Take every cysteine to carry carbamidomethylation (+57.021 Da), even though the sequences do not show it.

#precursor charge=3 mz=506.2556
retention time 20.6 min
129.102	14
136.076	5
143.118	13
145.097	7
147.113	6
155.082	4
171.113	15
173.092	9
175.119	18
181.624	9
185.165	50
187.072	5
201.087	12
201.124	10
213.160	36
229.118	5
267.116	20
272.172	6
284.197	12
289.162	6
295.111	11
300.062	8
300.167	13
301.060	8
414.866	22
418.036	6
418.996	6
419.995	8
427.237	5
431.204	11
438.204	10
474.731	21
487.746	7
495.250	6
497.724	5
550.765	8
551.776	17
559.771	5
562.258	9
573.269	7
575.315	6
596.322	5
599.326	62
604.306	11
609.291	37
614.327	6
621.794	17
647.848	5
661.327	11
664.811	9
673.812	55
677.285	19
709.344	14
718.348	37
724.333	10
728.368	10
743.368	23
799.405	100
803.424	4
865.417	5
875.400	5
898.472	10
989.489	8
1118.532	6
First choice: VAEVEGEEVDNKAK
Probability: 90%
Modifications: none
Chemical formula: C63H105N17O26
Explained intensity: 12%
Bond coverage: 7 of 13
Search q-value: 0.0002
Order not shown by the fragments: E3-V4, G6-E7, E8-V9, D10-A13
Fragment ions: 129.102 y1-18; 143.118 a2; 147.113 y1; 171.113 b2; 201.124 y2-17; 495.250 y9^2; 550.765 y10-18^2; 559.771 y10^2; 575.315 y5; 709.344 y13^2; 803.424 y7; 989.489 y9; 1118.532 y10
Probable second peptide in the scan: IVAEPQAQR [z=2] - 175.119 y1; 213.160 b2; 284.197 b3; 599.326 y5; 728.368 y6; 799.405 y7; 898.472 y8

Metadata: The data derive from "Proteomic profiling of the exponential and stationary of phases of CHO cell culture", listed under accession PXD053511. Origin (species): Cricetulus griseus. The sample: strain: CHO-K1GS (non-antibody producing); material: cell pellet; medium: CD FortiCHO with 4 mM L-glutamine; treatment: cycloheximide before harvest; dose: 100 µg/ml for 5 min; time: 96 h (exponential phase). Proteins were subjected to digestion with trypsin. Recorded with HCD fragmentation (instrument: Orbitrap Eclipse).